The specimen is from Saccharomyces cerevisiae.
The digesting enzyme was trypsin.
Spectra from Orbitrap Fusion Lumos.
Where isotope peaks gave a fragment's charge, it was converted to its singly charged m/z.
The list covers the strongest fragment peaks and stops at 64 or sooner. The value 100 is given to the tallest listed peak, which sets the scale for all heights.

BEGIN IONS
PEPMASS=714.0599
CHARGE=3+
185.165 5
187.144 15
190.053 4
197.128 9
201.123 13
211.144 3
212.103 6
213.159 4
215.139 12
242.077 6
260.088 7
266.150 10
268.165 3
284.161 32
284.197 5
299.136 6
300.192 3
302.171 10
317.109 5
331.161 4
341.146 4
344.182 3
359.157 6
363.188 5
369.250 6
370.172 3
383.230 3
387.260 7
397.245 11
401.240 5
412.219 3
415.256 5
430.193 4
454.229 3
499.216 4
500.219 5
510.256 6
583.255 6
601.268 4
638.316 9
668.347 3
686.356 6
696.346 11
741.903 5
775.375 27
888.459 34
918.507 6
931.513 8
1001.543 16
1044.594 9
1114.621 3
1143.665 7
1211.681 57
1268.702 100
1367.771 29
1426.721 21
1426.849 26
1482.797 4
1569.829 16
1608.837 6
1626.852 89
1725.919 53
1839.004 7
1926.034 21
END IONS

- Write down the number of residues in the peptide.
  Number of residues: 20.

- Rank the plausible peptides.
  #1 LTSLVGSDVGPLIIHQFSEK [99%]

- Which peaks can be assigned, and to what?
  185.165 → internal LV-CO
187.144 → a2
197.128 → b2-H2O
201.123 → internal SL
211.144 → internal PL
213.159 → internal LV
215.139 → b2
242.077 → internal GSD-H2O
260.088 → internal GSD
268.165 → internal GPL
284.161 → b3-H2O
300.192 → internal SLV
302.171 → b3
359.157 → internal VGSD
363.188 → y3
387.260 → a4
397.245 → b4-H2O
401.240 → internal TSLV
415.256 → b4
510.256 → y4
638.316 → y5
741.903 → y13^2+
775.375 → y6
888.459 → y7
1001.543 → y8
1114.621 → y9
1211.681 → y10
1268.702 → y11
1367.771 → y12
1482.797 → y13
1569.829 → y14
1608.837 → y15-H2O
1626.852 → y15
1725.919 → y16
1839.004 → y17
1926.034 → y18

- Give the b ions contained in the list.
  b2, b3 and b4.

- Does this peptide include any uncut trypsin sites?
  The peptide contains none.

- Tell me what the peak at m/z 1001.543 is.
  Peak at m/z 1001.543, assigned y8: the last 8 residues (IIHQFSEK), charge 1+.